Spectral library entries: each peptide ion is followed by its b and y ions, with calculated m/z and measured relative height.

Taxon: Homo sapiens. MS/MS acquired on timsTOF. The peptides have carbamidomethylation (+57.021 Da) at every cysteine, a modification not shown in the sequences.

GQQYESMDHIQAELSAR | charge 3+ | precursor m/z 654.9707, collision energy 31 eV
314.146: I = 405 b3
333.188: I = 438 y3
446.272: I = 933 y4
512.780: I = 487 y9++
575.315: I = 627 y5
635.814: I = 710 y11++
646.352: I = 669 y6
659.280: I = 446 b11++
679.330: I = 710 y12++
743.851: I = 999 y13++
774.410: I = 949 y7
825.383: I = 958 y14++
887.495: I = 685 y8
889.412: I = 735 y15++

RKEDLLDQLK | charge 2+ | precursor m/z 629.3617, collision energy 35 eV
388.255: I = 872 y3
414.246: I = 523 b3
503.282: I = 404 y4
529.273: I = 999 b4
616.366: I = 602 y5
642.357: I = 531 b5
729.451: I = 785 y6
755.441: I = 254 b6
844.477: I = 309 y7
870.468: I = 523 b7
998.527: I = 491 b8
1111.611: I = 190 b9

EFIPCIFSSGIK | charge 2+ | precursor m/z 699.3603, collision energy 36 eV
404.250: I = 690 y4
491.282: I = 761 y5
638.351: I = 262 y6
751.435: I = 928 y7
911.466: I = 511 y8
1008.518: I = 999 y9

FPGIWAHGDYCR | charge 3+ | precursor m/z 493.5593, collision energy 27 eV
404.164: I = 206 y6++
439.682: I = 263 y7++
498.213: I = 218 y3
532.722: I = 209 y8++
589.264: I = 123 y9++
613.240: I = 157 y4
617.775: I = 999 y10++
666.301: I = 233 y11++
670.261: I = 341 y5
807.320: I = 206 y6
809.409: I = 69 b7
878.357: I = 204 y7
1064.437: I = 22 y8

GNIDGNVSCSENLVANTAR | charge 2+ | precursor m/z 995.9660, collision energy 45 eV
285.156: I = 505 b3
347.204: I = 639 y3
400.183: I = 979 b4
461.247: I = 258 y4
532.284: I = 999 y5
571.247: I = 639 b6
631.352: I = 443 y6
670.315: I = 876 b7
744.436: I = 669 y7
858.479: I = 865 y8
917.378: I = 814 b9
1004.410: I = 628 b10
1074.554: I = 237 y10
1234.584: I = 299 y11
1321.616: I = 227 y12
1360.580: I = 309 b13
1459.648: I = 453 b14

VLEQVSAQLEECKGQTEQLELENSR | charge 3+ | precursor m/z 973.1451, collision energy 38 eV
342.202: I = 460 b3
376.194: I = 999 y3
470.261: I = 769 b4
505.237: I = 682 y4
569.329: I = 341 b5
618.321: I = 619 y5
656.361: I = 278 b6
673.831: I = 666 y11++
727.398: I = 349 b7
747.363: I = 500 y6
860.447: I = 325 y7
900.943: I = 547 b16++
965.465: I = 500 b17++
968.541: I = 87 b9
975.447: I = 912 y16++
1029.494: I = 745 b18++
1031.989: I = 412 y17++
1096.018: I = 333 y18++
1175.053: I = 460 y20++
1218.596: I = 301 y10
1224.587: I = 579 y21++
1288.616: I = 468 y22++
1353.138: I = 571 y23++

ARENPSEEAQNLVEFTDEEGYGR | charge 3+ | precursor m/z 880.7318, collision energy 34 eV
357.188: I = 212 b3
392.683: I = 342 b7++
452.225: I = 47 y4
463.696: I = 616 y8++
471.231: I = 321 b4
492.723: I = 999 b9++
537.230: I = 326 y9++
556.752: I = 388 b10++
581.268: I = 119 y5
613.773: I = 357 b11++
655.316: I = 264 b6
670.315: I = 678 b12++
710.310: I = 347 y6
719.850: I = 632 b13++
784.358: I = 378 b7
784.371: I = 440 b14++
825.337: I = 300 y7
857.905: I = 497 b15++
908.429: I = 290 b16++
913.401: I = 109 b8
926.385: I = 248 y8
984.438: I = 212 b9
1030.464: I = 342 b18++
1073.453: I = 368 y9
1094.985: I = 347 b19++
1112.497: I = 212 b10
1202.496: I = 243 y10
1205.027: I = 326 b21++
1226.540: I = 590 b11
1301.564: I = 217 y11
1414.649: I = 202 y12
1438.692: I = 388 b13

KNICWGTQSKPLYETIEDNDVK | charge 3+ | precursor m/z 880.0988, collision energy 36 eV
538.253: I = 999 b9++
590.278: I = 248 y5
602.301: I = 793 b10++
650.827: I = 570 b11++
702.339: I = 363 b5
707.369: I = 520 b12++
718.351: I = 223 y12++
782.399: I = 743 y13++
832.405: I = 669 y7
860.408: I = 503 b7
889.944: I = 917 y15++
933.452: I = 545 y8
968.979: I = 966 y17++
988.467: I = 413 b8
1062.495: I = 355 y9
1197.057: I = 446 b20++
1203.594: I = 454 b10
1225.558: I = 553 y10
1246.592: I = 454 b21++
1255.597: I = 405 y21++
1435.695: I = 438 y12